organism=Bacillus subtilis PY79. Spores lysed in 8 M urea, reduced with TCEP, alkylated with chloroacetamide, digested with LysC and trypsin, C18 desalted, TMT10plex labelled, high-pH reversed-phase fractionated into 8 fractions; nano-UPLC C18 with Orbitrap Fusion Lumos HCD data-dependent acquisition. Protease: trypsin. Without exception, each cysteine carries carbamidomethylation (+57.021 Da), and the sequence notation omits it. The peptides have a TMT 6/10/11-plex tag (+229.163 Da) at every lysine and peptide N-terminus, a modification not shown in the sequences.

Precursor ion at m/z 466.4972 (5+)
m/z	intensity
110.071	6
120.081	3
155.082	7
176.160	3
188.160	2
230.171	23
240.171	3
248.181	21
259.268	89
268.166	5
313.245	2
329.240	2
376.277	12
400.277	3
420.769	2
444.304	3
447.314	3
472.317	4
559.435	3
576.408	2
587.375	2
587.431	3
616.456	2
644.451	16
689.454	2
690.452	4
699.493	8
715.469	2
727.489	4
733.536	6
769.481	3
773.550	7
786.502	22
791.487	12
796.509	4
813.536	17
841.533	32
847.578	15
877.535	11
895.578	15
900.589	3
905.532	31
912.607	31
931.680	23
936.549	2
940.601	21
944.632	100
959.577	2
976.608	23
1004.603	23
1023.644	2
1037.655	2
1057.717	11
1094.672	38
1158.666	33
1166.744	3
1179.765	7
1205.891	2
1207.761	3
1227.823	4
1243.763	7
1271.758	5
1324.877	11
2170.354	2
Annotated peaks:
y1	376.28
y2	733.54
y3	847.58
y4	944.63
y5	1057.72
y7	1227.82
y8	1324.88
b1	587.43
b2	644.45
b3	791.49
b4	905.53
b5	1004.60
b7	1158.67
b8	1271.76
b3-CH4SO	727.49
b4-CH4SO	841.53
b5-CH4SO	940.60
b6-CH4SO	1037.66
b7-CH4SO	1094.67
b8-CH4SO	1207.76
a1	559.44
a2	616.46
a4	877.54
a5	976.61
a8	1243.76
internal-PGI	268.17
tag ion	230.17
Interpretation: KGM(ox)NVPGILPNKK - near certain
Molecular formula: C94[13C]16H190N22[15N]4O25S
Precursor error: -1.6 ppm
Intensity explained: 59%
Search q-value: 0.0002
Source protein: Spore coat protein I (cotI, O34656)
Location: 94-106
Protein's organism: Bacillus subtilis
Order not fixed by the main ion series: none